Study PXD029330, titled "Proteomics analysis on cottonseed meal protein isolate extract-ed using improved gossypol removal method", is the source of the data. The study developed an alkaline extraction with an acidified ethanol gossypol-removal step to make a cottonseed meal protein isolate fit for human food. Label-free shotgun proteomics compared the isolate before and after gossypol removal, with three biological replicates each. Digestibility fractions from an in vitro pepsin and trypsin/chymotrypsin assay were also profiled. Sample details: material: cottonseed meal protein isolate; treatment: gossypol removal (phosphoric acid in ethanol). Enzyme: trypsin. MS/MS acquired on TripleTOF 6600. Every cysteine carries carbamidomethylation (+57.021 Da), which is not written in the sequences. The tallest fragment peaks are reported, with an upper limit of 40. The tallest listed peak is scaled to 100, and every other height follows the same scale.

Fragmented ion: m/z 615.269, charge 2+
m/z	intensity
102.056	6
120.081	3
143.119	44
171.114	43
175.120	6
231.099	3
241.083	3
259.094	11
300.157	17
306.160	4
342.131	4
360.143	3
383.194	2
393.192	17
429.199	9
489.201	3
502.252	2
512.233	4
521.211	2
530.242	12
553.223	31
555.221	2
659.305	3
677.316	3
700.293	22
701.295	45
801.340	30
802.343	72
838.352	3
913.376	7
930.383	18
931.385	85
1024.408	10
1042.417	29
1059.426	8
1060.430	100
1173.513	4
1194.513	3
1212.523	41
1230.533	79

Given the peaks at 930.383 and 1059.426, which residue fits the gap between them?
With a residue mass of 129.043, glutamate (E) matches the gap of 129.043.

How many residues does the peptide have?
10 amino acid residues.

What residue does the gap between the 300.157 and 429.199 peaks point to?
Here the gap is 129.042, a match for glutamate (E) with its residue mass of 129.043.

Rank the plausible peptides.
GLEETFCSMR
Conf.: almost certain, 99%
Other candidates: nothing close

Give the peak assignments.
175.120 y1 +R | 306.160 y2 +M | 393.192 y3 +S | 553.223 y4 +C | 700.293 y5 +F | 801.340 y6 +T | 930.383 y7 +E | 1059.426 y8 +E | 171.114 b2 +GL | 300.157 b3 +E | 429.199 b4 +E | 530.242 b5 +T | 677.316 b6 +F | 521.211 y8-H2O++ | 512.233 b5-H2O | 659.305 b6-H2O | 143.119 a2 | 502.252 a5 | 342.131 EET-H2O internal | 360.143 EET internal | 102.056 E immonium | 120.081 F immonium